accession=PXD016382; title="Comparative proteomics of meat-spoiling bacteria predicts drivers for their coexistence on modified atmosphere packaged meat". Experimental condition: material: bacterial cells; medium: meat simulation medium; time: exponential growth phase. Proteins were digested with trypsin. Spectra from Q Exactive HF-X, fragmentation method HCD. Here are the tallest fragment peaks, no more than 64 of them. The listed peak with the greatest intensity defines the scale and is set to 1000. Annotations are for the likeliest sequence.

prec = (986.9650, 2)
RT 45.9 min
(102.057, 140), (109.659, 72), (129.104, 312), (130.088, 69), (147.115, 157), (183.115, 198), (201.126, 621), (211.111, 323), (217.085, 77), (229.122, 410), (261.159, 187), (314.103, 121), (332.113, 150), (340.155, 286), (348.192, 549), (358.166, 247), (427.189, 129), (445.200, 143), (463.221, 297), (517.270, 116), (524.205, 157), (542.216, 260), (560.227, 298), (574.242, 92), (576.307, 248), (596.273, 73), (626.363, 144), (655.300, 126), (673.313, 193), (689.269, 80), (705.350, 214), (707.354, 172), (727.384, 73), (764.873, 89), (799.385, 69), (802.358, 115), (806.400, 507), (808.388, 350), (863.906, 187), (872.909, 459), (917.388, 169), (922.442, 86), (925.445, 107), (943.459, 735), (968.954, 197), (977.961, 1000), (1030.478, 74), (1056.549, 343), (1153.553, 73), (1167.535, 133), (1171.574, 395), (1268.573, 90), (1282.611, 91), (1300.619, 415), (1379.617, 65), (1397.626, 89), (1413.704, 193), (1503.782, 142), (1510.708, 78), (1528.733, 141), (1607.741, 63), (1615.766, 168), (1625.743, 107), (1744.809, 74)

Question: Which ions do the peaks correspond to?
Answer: 147.115 y1, 261.159 y2, 348.192 y3, 463.221 y4, 576.307 y5, 705.350 y6, 806.400 y7, 943.459 y8, 1056.549 y9, 1171.574 y10, 1300.619 y11, 1413.704 y12, 707.354 y12(2+), 1528.733 y13, 764.873 y13(2+), 1615.766 y14, 808.388 y14(2+), 1744.809 y15, 872.909 y15(2+), 922.442 y16(2+), 229.122 b2, 358.166 b3, 445.200 b4, 560.227 b5, 673.313 b6, 802.358 b7, 917.388 b8, 1030.478 b9, 1167.535 b10, 1268.573 b11, 1397.626 b12, 1510.708 b13, 1625.743 b14, 129.104 y1-H2O, 130.088 y1-NH3, 925.445 y8-H2O, 1282.611 y11-H2O, 799.385 y14-H2O(2+), 863.906 y15-H2O(2+), 211.111 b2-H2O, 340.155 b3-H2O, 427.189 b4-H2O, 542.216 b5-H2O, 655.300 b6-H2O, 1379.617 b12-H2O, 1607.741 b14-H2O, 102.057 a1, 201.126 a2, 977.961 p-H2O(2+), 217.085 int ES, 314.103 int ESD-H2O, 332.113 int ESD

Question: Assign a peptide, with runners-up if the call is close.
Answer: EVESDLEDIHTELDSNK
Certainty: very strong

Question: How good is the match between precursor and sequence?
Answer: We calculate m/z 986.9527, so the error is +12.4 ppm.

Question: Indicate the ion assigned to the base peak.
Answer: It is p-H2O(2+) at m/z 977.961: the whole peptide after loss of water.